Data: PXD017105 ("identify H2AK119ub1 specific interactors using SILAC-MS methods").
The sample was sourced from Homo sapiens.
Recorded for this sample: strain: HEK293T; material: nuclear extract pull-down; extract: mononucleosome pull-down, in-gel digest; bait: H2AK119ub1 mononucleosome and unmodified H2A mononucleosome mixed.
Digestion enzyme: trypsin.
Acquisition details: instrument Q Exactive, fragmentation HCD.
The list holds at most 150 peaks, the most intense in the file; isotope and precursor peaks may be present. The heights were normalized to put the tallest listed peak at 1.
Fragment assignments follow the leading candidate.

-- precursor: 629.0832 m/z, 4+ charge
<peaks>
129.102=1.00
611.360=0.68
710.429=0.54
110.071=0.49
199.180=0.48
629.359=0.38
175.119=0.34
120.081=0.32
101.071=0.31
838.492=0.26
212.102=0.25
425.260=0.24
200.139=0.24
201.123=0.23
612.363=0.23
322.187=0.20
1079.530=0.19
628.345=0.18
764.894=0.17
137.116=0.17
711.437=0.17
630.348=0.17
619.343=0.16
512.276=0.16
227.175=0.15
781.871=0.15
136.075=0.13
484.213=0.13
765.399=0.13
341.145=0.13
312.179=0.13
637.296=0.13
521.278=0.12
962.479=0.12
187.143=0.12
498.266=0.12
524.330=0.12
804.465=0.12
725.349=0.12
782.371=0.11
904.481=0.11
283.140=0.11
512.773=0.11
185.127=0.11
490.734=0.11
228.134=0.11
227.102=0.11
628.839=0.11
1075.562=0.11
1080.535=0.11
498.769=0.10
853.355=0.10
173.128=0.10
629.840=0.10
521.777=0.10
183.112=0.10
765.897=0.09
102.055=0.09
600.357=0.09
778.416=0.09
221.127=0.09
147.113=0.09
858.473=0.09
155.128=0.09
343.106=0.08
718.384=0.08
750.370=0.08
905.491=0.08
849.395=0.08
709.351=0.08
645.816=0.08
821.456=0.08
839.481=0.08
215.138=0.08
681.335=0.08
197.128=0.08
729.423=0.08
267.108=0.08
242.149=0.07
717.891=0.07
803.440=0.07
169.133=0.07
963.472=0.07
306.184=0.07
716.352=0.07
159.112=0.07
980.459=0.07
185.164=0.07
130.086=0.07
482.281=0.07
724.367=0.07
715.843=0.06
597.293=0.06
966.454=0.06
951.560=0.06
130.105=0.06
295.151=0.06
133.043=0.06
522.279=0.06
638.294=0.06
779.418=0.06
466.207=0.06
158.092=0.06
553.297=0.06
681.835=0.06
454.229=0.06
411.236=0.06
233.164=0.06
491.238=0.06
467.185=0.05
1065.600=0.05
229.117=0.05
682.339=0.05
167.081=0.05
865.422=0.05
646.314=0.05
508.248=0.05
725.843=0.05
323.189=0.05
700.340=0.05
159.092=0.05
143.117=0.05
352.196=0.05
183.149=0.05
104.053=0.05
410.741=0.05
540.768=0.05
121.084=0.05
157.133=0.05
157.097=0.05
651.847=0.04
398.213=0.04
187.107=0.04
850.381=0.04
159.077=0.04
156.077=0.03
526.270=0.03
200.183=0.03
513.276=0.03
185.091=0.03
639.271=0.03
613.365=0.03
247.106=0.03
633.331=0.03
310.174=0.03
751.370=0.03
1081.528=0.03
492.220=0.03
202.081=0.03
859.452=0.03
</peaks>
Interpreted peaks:
  175.12 y1 +R
  312.18 y2 +H
  425.26 y3 +L
  524.33 y4 +V
  611.36 y5 +S
  306.18 y5 2+
  710.43 y6 +V
  838.49 y7 +Q
  951.56 y8 +L
  1065.60 y9 +N
  717.89 y13 2+
  227.18 b2 +LL
  980.46 b8
  490.73 b8 2+
  1079.53 b9 +V
  645.82 b11 2+ +PN
  681.34 b12 2+ +A
  781.87 b14 2+ +SN
  158.09 y1-NH3
  295.15 y2-NH3
  821.46 y7-NH3
  410.74 y7-H2O 2+
  411.24 y7-NH3 2+
  718.38 b6-H2O
  637.30 b11-NH3 2+
  715.84 b13-H2O 2+
  199.18 a2
  283.14 internal-PNA
  484.21 internal-PNASN
  597.29 internal-PNASNL
  101.07 immonium Q
  102.06 immonium E
  110.07 immonium H
  200.18 a2 iso1
  491.24 b8 2+ iso1
  612.36 y5 iso1
  613.37 y5 iso2
  646.31 b11 2+ iso1
  681.84 b12 2+ iso1
  682.34 b12 2+ iso2
  711.44 y6 iso1
  782.37 b14 2+ iso1
  1080.54 b9 iso1
Possible identities:
1. LLDEKHEDVPNASNLQVSVLHR [99%]
Mods: none | Elemental formula: C108H177N33O36 | Intensity explained: 39% | Bonds covered: 14 of 21 | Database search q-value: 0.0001 | From protein: SMC5-SMC6 complex localization factor protein 2 (SLF2, Q8IX21) | Observed mass: 2512.304 Da | Residues the ladder does not order: D3-D8, P10-N11